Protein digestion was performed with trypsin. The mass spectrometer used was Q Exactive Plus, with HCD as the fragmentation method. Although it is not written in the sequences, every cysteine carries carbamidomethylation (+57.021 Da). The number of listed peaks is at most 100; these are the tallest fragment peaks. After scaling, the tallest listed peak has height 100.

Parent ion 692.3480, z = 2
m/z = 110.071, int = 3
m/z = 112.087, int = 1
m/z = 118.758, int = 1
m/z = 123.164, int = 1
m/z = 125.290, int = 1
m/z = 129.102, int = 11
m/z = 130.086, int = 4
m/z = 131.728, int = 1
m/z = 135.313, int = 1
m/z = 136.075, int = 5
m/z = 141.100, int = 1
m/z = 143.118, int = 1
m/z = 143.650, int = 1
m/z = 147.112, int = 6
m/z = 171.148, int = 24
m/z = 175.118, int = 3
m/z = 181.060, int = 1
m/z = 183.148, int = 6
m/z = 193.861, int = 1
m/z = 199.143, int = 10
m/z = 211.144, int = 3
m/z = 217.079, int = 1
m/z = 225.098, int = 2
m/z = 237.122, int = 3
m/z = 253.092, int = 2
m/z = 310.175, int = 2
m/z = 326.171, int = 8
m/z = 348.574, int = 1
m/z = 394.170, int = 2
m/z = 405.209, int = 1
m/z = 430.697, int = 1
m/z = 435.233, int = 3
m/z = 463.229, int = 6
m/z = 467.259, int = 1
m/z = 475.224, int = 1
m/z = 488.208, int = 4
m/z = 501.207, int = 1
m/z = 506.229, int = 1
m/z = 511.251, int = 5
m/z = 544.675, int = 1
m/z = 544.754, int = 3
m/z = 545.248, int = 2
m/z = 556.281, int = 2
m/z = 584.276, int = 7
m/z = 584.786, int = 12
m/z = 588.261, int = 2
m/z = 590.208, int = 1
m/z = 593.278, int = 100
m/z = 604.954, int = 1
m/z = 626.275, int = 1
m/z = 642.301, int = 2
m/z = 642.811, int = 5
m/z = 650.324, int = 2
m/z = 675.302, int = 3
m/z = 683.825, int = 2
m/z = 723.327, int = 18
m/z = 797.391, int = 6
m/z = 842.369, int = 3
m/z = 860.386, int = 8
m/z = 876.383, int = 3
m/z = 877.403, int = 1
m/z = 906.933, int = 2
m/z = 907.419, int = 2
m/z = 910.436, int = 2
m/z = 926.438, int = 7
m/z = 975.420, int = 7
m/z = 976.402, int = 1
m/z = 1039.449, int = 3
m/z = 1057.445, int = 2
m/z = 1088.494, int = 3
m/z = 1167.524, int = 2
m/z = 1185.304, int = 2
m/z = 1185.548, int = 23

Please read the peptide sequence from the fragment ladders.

Charge 2+ and m/z 692.3480 put the neutral mass of the precursor at 1382.681 Da.

y series, C-terminal residue first, counted from water plus a proton (19.018):
y1 147.112: +128.094 = K
y2 310.175: +163.063 = Y
y4 511.251: +201.076 = possibly N + S (order not shown)
y5 626.275: +115.024 = D
y6 723.327: +97.052 = P
y7 860.386: +137.059 = H
y8 975.420: +115.034 = D
y9 1088.494: +113.074 = L/I
y10 1185.548: +97.054 = P
Between the last y ion and the whole peptide (MH+): 198.14 = a mass that would fit V + V

Together the steps give [198.14]PLDHPD[201.076]YK, with each open stretch written as its mass. Each L may be isoleucine.

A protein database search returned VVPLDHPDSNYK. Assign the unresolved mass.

VV weighs 198.137, for the gap of 198.14.
SN weighs 201.075, for the gap of 201.076.
The peptide's calculated mass is 1382.683 Da.

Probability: 0.99
Annotated peaks:
147.112 → y1
310.175 → y2
511.251 → y4
626.275 → y5
723.327 → y6
860.386 → y7
430.697 → y7²⁺
975.420 → y8
488.208 → y8²⁺
1088.494 → y9
544.754 → y9²⁺
1185.548 → y10
593.278 → y10²⁺
642.811 → y11²⁺
199.143 → b2
129.102 → y1-H2O
130.086 → y1-NH3
842.369 → y7-H2O
584.276 → y10-H2O²⁺
171.148 → a2
183.148 → int(PL-CO)
211.144 → int(PL)
225.098 → int(DH-CO)
253.092 → int(DH)
326.171 → int(PLD)
463.229 → int(PLDH)
110.071 → Imm-H
136.075 → Imm-Y
Likely also present: TDGGKEFTCTLR/2 at m/z 692.83, with y1 175.118, b2 217.079, b6 588.261, y5 650.324, y6 797.391, y7 926.438